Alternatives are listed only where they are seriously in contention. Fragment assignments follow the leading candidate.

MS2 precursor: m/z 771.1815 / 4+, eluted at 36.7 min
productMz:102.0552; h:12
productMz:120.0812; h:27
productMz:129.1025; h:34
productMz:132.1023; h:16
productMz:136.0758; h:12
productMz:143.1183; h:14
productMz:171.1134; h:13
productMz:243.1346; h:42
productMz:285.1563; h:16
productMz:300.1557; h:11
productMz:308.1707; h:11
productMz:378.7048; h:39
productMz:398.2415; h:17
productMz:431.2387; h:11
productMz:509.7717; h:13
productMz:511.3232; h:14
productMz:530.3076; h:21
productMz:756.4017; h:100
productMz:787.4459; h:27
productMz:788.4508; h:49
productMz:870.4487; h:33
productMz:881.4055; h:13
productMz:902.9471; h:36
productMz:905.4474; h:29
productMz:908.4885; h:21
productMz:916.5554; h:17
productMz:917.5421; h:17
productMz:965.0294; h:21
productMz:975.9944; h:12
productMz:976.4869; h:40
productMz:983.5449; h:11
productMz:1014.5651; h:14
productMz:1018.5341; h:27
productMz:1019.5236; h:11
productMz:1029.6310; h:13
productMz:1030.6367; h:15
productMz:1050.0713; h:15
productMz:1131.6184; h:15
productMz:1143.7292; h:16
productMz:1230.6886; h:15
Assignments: 431.2387 -> y4 | 530.3076 -> y5 +V | 756.4017 -> y7 +PE | 378.7048 -> y7++ | 870.4487 -> y8 +N | 171.1134 -> b2 +GL | 308.1707 -> b3 +H | 905.4474 -> b9 | 1018.5341 -> b10 +I | 509.7717 -> b10++ | 1131.6184 -> b11 +L | 1230.6886 -> b12 +V | 908.4885 -> b17++ | 965.0294 -> b18++ +L | 1014.5651 -> b19++ +V | 1050.0713 -> b20++ +A | 143.1183 -> a2 | 243.1346 -> internal-EL | 285.1563 -> internal-VQG | 398.2415 -> internal-VALN | 102.0552 -> imm E
Peptide candidates:
  GLHPSGLQDILVNN(+0.98)VKELVALNPEVQGAR: toss-up
  GLHPSGLQDILVN(+0.98)NVKELVALNPEVQGAR: long shot
Organism: Methanococcus maripaludis
Neutral mass: 3080.697 Da

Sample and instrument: Organisms in this study: Nitratidesulfovibrio vulgaris str. Hildenborough and Methanococcus maripaludis S2. The sample: treatment: monoculture; material: whole cells; medium: CCMA medium, anaerobic, 37 °C; time: stationary phase. Cleavage enzyme: trypsin. MS2 spectra: HCD, acquired on Orbitrap Exploris 480.